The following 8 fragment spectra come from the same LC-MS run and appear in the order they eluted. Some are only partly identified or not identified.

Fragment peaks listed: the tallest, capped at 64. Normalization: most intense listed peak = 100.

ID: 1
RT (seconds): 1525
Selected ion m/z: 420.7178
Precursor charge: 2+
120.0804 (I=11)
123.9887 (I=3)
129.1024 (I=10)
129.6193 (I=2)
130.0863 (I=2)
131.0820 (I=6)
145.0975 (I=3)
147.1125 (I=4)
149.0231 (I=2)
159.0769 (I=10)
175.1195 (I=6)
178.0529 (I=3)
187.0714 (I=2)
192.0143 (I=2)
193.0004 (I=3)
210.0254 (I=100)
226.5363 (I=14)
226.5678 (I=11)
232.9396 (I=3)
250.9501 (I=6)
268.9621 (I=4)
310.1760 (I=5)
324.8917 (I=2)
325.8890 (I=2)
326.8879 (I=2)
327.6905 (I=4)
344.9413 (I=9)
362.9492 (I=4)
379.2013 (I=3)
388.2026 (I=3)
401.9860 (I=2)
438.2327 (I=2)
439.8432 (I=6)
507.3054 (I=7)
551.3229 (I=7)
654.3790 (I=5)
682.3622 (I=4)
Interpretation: GTMLQYK
Conf.: very likely
Runners-up: nothing close
Molecular formula: C37H61N9O11S
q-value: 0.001
Precursor neutral mass: 839.421 Da
Peaks accounted for: 147.1125 -> y_1 | 310.1760 -> y_2 | 438.2327 -> y_3 | 551.3229 -> y_4 | 682.3622 -> y_5 | 159.0769 -> b_2 | 129.1024 -> y_1-H2O | 130.0863 -> y_1-NH3 | 131.0820 -> a_2

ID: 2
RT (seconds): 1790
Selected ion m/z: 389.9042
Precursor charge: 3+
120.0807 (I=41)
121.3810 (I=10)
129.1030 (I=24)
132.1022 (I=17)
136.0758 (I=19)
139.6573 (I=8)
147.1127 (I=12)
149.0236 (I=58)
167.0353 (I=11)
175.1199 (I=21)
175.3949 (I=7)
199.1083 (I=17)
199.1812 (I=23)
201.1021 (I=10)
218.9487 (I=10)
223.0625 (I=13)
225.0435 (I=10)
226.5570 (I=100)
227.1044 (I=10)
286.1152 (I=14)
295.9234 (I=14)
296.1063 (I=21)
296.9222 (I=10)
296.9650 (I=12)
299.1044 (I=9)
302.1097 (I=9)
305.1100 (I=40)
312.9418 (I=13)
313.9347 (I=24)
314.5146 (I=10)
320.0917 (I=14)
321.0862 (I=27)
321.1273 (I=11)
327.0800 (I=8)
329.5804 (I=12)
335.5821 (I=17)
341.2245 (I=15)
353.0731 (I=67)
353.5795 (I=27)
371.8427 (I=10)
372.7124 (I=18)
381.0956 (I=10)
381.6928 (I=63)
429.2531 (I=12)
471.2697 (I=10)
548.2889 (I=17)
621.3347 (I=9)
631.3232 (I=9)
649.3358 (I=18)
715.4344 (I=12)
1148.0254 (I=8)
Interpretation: no confident match
Precursor neutral mass: 1166.691 Da

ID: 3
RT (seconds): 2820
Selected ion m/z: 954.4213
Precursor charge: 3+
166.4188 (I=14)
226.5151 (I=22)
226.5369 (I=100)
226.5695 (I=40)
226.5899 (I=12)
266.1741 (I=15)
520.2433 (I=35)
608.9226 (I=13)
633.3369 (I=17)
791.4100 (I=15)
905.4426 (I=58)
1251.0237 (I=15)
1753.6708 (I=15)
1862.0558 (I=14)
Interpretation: NVM[Oxidation]DYGAKGDGTTDDTDAINSAISSGNR
Conf.: toss-up
Runners-up: nothing close
Precursor neutral mass: 2860.242 Da
Peaks accounted for: 520.2433 -> y_5 | 633.3369 -> y_6 | 791.4100 -> y_8 | 905.4426 -> y_9

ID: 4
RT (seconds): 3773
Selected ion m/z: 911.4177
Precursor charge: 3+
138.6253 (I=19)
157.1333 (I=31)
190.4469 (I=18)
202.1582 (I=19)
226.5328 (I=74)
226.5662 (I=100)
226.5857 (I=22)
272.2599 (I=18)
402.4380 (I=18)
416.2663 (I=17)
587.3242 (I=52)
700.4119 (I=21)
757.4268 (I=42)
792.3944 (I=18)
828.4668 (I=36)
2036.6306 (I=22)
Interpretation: ALADYRENM[Oxidation]VFSDNDM[Oxidation]AGIGNIAGR
Conf.: toss-up
Runners-up: nothing close
Precursor neutral mass: 2731.231 Da
Peaks accounted for: 416.2663 -> y_4 | 587.3242 -> y_6 | 700.4119 -> y_7 | 757.4268 -> y_8 | 828.4668 -> y_9 | 157.1333 -> a_2

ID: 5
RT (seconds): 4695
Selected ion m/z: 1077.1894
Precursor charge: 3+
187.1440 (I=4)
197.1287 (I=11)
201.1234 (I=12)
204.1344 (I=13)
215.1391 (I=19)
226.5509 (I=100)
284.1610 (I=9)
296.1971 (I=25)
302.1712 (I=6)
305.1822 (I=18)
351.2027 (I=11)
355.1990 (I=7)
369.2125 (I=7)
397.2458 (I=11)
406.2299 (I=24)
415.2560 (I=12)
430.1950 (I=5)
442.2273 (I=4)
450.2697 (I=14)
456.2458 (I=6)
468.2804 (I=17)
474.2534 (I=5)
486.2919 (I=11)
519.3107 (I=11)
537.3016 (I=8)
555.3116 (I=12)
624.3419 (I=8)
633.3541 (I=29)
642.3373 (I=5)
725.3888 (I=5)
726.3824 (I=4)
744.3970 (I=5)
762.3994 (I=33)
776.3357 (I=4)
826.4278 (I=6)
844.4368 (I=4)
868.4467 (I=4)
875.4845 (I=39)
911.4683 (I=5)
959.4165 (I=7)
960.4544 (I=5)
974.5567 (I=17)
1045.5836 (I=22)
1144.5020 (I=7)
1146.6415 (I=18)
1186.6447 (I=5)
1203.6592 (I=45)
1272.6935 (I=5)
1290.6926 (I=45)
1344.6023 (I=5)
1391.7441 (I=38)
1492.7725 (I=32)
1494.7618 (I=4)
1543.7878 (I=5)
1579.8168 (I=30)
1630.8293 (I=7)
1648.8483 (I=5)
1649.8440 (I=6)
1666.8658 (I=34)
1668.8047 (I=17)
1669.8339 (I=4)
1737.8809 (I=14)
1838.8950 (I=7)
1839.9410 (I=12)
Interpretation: no reliable match
Precursor neutral mass: 3228.546 Da
Seems to contain ions of: LTVTASSTTSGTAVIENLTTGK [z=2] - 204.1344 -> y_2 | 215.1391 -> b_2 | 305.1822 -> y_3 | 406.2299 -> y_4 | 415.2560 -> b_4 | 486.2919 -> b_5 | 519.3107 -> y_5 | 633.3541 -> y_6 | 762.3994 -> y_7 | 875.4845 -> y_8 | 974.5567 -> y_9 | 1045.5836 -> y_10 | 1146.6415 -> y_11 | 1203.6592 -> y_12 | 1290.6926 -> y_13 | 1391.7441 -> y_14 | 1579.8168 -> y_16 | 1737.8809 -> y_18

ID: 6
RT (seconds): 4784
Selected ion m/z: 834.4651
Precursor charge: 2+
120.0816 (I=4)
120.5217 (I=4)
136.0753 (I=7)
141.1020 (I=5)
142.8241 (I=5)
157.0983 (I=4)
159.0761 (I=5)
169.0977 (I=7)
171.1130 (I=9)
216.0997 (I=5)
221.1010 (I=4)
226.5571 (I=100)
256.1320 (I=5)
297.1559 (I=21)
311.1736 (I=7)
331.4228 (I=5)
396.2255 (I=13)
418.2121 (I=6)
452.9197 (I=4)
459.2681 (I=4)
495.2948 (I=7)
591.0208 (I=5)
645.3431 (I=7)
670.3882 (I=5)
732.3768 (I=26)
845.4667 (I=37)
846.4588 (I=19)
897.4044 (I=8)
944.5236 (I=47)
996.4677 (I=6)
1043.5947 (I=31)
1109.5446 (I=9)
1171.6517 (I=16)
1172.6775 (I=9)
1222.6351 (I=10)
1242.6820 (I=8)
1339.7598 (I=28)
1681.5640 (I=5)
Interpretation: LGASPAQVVISWGVQR
Conf.: near certain
Runners-up: nothing close
Molecular formula: C75H122N22O21
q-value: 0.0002
Precursor neutral mass: 1666.916 Da
Peaks accounted for: 459.2681 -> y_4 | 645.3431 -> y_5 | 732.3768 -> y_6 | 845.4667 -> y_7 | 944.5236 -> y_8 | 1043.5947 -> y_9 | 1171.6517 -> y_10 | 1242.6820 -> y_11 | 1339.7598 -> y_12 | 670.3882 -> y_12²⁺ | 171.1130 -> b_2 | 311.1736 -> b_4-H2O | 141.1020 -> internal-PA-CO | 157.0983 -> internal-GV | 159.0761 -> internal-AS | 169.0977 -> internal-PA | 297.1559 -> internal-PAQ | 396.2255 -> internal-PAQV | 495.2948 -> internal-PAQVV

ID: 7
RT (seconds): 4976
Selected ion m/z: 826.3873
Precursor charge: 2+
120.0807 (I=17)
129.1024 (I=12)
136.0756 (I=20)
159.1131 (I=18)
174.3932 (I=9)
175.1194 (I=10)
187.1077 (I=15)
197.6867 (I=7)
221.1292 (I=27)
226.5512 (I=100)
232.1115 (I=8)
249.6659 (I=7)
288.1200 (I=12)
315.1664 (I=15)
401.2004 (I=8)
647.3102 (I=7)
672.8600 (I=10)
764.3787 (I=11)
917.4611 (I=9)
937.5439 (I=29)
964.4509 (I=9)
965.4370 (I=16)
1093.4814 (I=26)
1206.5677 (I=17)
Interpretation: SVQMLEEAMETVER
Conf.: very likely
Runners-up: nothing close
Molecular formula: C67H114N18O26S2
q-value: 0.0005
Precursor neutral mass: 1650.760 Da
Peaks accounted for: 175.1194 -> y_1 | 1093.4814 -> y_9 | 1206.5677 -> y_10 | 187.1077 -> b_2 | 315.1664 -> b_3 | 159.1131 -> a_2

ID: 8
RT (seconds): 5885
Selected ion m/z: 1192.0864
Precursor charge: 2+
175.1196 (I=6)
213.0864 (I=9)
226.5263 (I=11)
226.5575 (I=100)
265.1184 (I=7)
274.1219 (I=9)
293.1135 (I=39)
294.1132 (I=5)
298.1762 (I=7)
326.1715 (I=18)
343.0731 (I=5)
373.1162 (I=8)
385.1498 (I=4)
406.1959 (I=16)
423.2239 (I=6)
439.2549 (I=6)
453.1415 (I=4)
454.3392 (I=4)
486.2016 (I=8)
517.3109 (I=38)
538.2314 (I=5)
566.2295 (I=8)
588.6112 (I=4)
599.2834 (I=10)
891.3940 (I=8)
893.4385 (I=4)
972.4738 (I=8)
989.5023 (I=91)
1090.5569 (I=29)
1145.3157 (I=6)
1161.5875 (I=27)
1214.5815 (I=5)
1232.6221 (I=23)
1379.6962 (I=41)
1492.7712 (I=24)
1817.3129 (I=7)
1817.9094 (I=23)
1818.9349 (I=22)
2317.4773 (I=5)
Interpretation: YELC[Carbamidomethyl]PDIIFAATPPYDGTLAR
Conf.: near certain
Runners-up: nothing close
Molecular formula: C109H163N25O33S
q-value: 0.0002
Precursor neutral mass: 2382.158 Da
Peaks accounted for: 175.1196 -> y_1 | 517.3109 -> y_5 | 989.5023 -> y_9 | 1090.5569 -> y_10 | 1161.5875 -> y_11 | 1232.6221 -> y_12 | 1379.6962 -> y_13 | 1492.7712 -> y_14 | 293.1135 -> b_2 | 406.1959 -> b_3 | 566.2295 -> b_4 | 891.3940 -> b_7 | 972.4738 -> y_9-NH3 | 265.1184 -> a_2 | 538.2314 -> a_4 | 213.0864 -> internal-PD | 274.1219 -> internal-LC[Carbamidomethyl] | 326.1715 -> internal-PDI | 373.1162 -> internal-C[Carbamidomethyl]PD | 439.2549 -> internal-PDII | 486.2016 -> internal-LC[Carbamidomethyl]PD

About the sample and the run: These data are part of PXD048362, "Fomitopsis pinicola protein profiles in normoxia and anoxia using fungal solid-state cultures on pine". Origin (species): Fomitopsis pinicola. Protein digestion was performed with trypsin. Run on Orbitrap Exploris 480.